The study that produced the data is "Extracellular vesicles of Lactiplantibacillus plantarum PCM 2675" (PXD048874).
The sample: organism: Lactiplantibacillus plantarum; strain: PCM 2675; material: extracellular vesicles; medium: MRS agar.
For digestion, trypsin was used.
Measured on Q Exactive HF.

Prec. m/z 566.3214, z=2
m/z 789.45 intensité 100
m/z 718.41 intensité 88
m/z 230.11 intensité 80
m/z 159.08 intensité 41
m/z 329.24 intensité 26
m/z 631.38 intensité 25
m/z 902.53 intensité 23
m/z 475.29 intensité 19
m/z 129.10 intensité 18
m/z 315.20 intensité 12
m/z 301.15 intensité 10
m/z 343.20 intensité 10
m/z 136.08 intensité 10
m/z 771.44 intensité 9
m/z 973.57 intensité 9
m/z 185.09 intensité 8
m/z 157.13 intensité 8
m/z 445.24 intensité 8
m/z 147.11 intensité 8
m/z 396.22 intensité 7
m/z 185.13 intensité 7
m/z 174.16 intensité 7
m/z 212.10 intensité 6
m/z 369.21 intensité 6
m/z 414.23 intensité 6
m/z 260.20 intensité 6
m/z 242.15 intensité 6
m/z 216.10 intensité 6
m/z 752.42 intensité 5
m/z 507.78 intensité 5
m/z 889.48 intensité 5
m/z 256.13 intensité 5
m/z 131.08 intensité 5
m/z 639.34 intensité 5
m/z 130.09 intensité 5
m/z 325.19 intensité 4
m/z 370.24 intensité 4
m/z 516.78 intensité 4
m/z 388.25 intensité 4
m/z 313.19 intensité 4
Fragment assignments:
y1 147.11
y2 260.20
y3 388.25
y4 475.29
y6 631.38
y7 718.41
y8 789.45
y9 902.53
y10 973.57
b2 159.08
b3 230.11
b4 343.20
b5 414.23
y1-H2O 129.10
y1-NH3 130.09
y3-H2O 370.24
y8-H2O 771.44
b3-H2O 212.10
b4-H2O 325.19
b5-H2O 396.22
a2 131.08
a4 315.20
int AL-CO 157.13
int AL 185.13
int SQ 216.10
int QL 242.15
int GALA 313.19
Best candidate: TGALASGVSQLK - 99%
Mods: none
Precursor error: -1.1 ppm
Backbone bonds with an ion: 9 of 11
Neutral mass: 1130.628 Da
Order not fixed by the main ion series: T1-G2, G7-V8